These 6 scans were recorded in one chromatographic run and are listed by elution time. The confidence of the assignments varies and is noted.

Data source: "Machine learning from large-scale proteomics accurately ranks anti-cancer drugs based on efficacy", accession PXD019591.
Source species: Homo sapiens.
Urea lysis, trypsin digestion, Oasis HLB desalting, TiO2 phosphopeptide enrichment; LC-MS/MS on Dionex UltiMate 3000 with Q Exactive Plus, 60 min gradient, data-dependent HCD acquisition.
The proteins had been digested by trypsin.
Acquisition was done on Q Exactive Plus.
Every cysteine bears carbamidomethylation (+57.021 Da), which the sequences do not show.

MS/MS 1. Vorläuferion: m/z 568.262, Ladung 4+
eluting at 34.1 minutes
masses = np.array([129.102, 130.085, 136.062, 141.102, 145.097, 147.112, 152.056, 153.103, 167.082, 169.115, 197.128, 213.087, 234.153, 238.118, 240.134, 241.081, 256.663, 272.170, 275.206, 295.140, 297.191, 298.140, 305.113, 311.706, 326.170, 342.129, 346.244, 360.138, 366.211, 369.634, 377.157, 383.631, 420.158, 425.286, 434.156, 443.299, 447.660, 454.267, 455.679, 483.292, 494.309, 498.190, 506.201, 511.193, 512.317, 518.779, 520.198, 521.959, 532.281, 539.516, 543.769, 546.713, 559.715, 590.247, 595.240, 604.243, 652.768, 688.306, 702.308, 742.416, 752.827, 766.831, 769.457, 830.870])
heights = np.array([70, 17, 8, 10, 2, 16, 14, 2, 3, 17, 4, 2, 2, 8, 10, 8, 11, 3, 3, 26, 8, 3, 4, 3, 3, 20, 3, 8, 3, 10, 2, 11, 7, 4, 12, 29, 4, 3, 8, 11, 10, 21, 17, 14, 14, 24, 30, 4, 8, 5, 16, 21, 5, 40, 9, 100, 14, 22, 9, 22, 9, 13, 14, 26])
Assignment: SETAPAETAT(+79.97)PAPVEKS(+79.97)PAKK
Match probability: 0.35
Lower-ranked matches: S(+79.97)ETAPAETATPAPVEKS(+79.97)PAKK, probability 0.30; SET(+79.97)APAETATPAPVEKS(+79.97)PAKK, probability 0.20; SETAPAET(+79.97)ATPAPVEKS(+79.97)PAKK, probability 0.10
These differ only in where the modification sits.
Ions assigned for the first candidate: y1 (147.112), y2 (275.206), y3 (346.244), y4 (443.299), y9^2 (532.281), b16^2 (830.870), y1-H2O (129.102), y1-NH3 (130.085), y4-H2O (425.286), y5-H3PO4 (512.317), y5-H3PO4^2 (256.663), y7-H3PO4 (769.457), y9-H3PO4^2 (483.292), prec-H3PO4^4 (543.769)

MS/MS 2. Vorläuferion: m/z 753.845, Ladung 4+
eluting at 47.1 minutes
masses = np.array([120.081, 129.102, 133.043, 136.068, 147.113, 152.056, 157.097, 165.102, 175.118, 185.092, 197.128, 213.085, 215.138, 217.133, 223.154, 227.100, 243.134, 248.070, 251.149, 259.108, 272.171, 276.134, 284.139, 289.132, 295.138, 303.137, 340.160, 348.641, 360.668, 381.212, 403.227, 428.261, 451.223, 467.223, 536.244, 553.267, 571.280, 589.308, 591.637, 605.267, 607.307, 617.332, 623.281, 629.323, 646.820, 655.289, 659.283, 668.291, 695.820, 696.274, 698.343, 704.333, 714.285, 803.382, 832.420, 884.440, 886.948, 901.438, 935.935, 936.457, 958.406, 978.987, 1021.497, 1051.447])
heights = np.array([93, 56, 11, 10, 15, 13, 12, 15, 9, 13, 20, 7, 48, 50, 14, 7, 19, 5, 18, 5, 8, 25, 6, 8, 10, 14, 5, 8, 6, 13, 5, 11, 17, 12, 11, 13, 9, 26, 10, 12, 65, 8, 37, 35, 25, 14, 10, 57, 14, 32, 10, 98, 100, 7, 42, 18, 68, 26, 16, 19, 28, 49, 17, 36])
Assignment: HISESCPFPSPGGQLAEVHSVS(+79.97)PEQGAK
Match probability: 0.80
Lower-ranked matches: HISESCPFPSPGGQLAEVHS(+79.97)VSPEQGAK, probability 0.10
These differ only in where the modification sits.
Ions assigned for the first candidate: y1 (147.113), y4 (403.227), y6 (629.323), y18^2 (935.935), b2 (251.149), b4 (467.223), b6 (714.285), b8 (958.406), y1-H2O (129.102), y7-H3PO4 (698.343), y9-H3PO4 (884.440), y10-H3PO4 (1021.497), y18-H3PO4^2 (886.948), y20-H3PO4^2 (978.987), b5-H2O (536.244), b6-H2O (696.274), b6-H2O^2 (348.641), b13-H2O^2 (668.291), a2 (223.154), PS-CO internal (157.097), PS internal (185.092), PE internal (227.100), SC internal (248.070), PGGQ internal (340.160), immonium F (120.081), immonium C(cam) (133.043)

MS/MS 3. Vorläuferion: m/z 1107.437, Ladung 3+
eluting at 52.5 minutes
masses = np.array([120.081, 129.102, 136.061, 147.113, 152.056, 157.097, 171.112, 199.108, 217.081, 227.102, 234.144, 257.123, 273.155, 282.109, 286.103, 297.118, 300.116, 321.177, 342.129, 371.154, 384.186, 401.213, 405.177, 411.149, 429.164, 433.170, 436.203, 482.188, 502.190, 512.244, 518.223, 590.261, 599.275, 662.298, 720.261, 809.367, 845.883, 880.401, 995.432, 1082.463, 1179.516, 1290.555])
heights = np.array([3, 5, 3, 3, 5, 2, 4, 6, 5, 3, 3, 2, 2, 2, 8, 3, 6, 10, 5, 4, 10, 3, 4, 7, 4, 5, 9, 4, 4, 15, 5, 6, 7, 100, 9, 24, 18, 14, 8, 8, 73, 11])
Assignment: TDSFSSMTSDSDTTS(+79.97)PTGQQPSDAFPEDSSK
Match probability: 0.20
Lower-ranked matches: TDS(+79.97)FSSMTSDSDTTSPTGQQPSDAFPEDSSK, probability 0.20; TDSFSS(+79.97)MTSDSDTTSPTGQQPSDAFPEDSSK, probability 0.10; TDSFSSMTS(+79.97)DSDTTSPTGQQPSDAFPEDSSK, probability 0.10
These differ only in where the modification sits.
Ions assigned for the first candidate: y1 (147.113), y2 (234.144), y3 (321.177), y4 (436.203), y6 (662.298), y7 (809.367), y8 (880.401), y9 (995.432), y10 (1082.463), y11 (1179.516), y11^2 (590.261), y16^2 (845.883), b2 (217.081), y1-H2O (129.102), y12-NH3 (1290.555), b3-H2O (286.103), b4-H2O (433.170), PT-CO internal (171.112), PT internal (199.108), PE internal (227.102), QQ internal (257.123), PSD-H2O internal (282.109), PSD internal (300.116), PED internal (342.129), PSDA internal (371.154), PTGQ internal (384.186), PEDS internal (429.164), PTGQQ internal (512.244), PSDAF internal (518.223), immonium F (120.081)

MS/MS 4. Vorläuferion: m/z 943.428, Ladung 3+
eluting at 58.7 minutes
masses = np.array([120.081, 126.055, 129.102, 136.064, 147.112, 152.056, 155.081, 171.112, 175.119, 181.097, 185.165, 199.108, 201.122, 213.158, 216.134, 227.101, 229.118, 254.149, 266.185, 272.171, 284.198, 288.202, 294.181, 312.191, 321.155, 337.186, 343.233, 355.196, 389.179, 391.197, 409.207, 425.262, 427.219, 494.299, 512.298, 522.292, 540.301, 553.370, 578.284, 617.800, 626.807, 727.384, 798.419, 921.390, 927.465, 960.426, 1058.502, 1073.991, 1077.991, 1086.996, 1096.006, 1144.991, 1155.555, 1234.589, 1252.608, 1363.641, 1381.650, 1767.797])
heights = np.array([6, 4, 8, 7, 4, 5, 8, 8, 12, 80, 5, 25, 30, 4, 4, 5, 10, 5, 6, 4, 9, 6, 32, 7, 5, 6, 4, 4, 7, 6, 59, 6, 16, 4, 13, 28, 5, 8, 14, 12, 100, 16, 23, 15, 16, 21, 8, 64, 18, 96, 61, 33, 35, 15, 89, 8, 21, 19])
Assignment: DLPTIPGVTS(+79.97)PSSDEPPMEASQSHLR
Match probability: 0.85
Lower-ranked matches: DLPTIPGVT(+79.97)SPSSDEPPMEASQSHLR, probability 0.10
These differ only in where the modification sits.
Ions assigned for the first candidate: y1 (175.119), y2 (288.202), y3 (425.262), y4 (512.298), y6 (727.384), y7 (798.419), y8 (927.465), y9 (1058.502), y10 (1155.555), y10^2 (578.284), y11 (1252.608), y11^2 (626.807), y12 (1381.650), y16 (1767.797), y21^2 (1144.991), b2 (229.118), b4 (427.219), b5 (540.301), y7-NH3^2 (391.197), y11-H2O (1234.589), y11-H2O^2 (617.800), y12-H2O (1363.641), y21-H3PO4^2 (1096.006), b4-H2O (409.207), b5-H2O (522.292), a2 (201.122), PG internal (155.081), PT-CO internal (171.112), PT-H2O internal (181.097), PT internal (199.108), EP internal (227.101), PGV internal (254.149), LPT-H2O internal (294.181), LPT internal (312.191), PGVT internal (355.196)

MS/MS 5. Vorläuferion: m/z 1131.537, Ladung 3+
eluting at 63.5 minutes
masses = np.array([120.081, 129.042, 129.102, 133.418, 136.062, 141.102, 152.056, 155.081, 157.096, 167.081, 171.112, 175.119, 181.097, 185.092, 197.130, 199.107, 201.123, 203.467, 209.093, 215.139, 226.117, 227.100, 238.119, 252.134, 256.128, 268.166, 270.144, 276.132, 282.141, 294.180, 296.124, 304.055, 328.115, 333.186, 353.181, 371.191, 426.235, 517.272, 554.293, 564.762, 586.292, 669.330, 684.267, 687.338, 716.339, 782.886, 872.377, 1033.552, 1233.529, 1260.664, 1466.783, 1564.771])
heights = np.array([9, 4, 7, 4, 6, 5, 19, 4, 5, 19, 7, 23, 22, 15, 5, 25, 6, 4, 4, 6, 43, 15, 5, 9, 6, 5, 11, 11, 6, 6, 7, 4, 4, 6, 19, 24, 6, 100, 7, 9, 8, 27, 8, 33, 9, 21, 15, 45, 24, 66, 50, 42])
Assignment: FGAMGGGGPSAAGGGTPQPTATPTLNQLLTS(+79.97)PSSAR
Match probability: 0.60
Ions assigned: y1 (175.119), y3 (333.186), y5 (517.272), y6 (684.267), y14 (1564.771), y14^2 (782.886), b3 (276.132), b16 (1233.529), y6-H3PO4 (586.292), y7-H3PO4 (687.338), y14-H3PO4 (1466.783), b11-H2O (872.377), GP internal (155.081), PS-CO internal (157.096), PS-H2O internal (167.081), TP-CO internal (171.112), TP-H2O internal (181.097), PS internal (185.092), TL-H2O internal (197.130), TP internal (199.107), TL internal (215.139), PQ internal (226.117), PSA-H2O internal (238.119), PTA-H2O internal (252.134), PSA internal (256.128), PTA internal (270.144), PTAT internal (371.191), PTLN internal (426.235), PTLNQ internal (554.293), immonium F (120.081)

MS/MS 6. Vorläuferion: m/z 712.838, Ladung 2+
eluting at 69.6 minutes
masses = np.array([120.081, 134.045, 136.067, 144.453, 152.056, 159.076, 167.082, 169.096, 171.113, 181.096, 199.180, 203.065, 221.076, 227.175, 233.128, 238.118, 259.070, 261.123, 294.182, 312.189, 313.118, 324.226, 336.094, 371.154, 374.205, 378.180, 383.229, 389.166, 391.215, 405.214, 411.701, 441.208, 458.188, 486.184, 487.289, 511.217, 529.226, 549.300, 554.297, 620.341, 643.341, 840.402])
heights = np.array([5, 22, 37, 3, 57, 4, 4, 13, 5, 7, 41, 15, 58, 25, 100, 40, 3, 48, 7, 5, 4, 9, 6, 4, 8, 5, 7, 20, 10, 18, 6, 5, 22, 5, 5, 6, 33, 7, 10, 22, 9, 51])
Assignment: LLPYPTLAS(+79.97)PASD
Match probability: 0.98
Ions assigned: y1 (134.045), y2 (221.076), y4 (389.166), b2 (227.175), b3 (324.226), b4 (487.289), y2-H2O (203.065), y4-H2O (371.154), y5-H3PO4 (458.188), y6-H3PO4 (529.226), y9-H3PO4 (840.402), a2 (199.180), PTL-H2O internal (294.182), PTL internal (312.189), AS(+79.97)P internal (336.094), LPY internal (374.205), PTLA internal (383.229), PYPTLA internal (643.341)